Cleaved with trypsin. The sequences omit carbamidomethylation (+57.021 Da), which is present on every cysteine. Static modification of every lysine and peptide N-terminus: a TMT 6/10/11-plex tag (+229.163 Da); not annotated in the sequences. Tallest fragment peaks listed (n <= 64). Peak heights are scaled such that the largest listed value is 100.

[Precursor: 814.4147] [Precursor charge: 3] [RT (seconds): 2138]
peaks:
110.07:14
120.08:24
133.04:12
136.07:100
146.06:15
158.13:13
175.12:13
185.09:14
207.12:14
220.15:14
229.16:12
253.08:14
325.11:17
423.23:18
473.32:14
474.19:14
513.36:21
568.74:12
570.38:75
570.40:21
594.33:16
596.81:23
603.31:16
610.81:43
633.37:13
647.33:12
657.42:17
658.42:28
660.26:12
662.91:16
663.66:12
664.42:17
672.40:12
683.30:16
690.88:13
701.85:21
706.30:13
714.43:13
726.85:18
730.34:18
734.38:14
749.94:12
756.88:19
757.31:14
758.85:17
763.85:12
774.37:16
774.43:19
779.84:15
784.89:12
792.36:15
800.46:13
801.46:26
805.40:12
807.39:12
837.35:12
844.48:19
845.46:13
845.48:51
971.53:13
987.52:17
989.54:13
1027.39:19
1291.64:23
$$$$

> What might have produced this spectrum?
AVLTCAPDYAYGESGSPPK
ID confidence: confident

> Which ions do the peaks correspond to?
imm. C(cam)	133.04
imm. Y	136.07
y2	473.32
b3	513.36
y3	570.38
y4	657.42
y5	714.43
b5	774.43
y6	801.46
b6	845.48
y8	987.52
b10	1291.64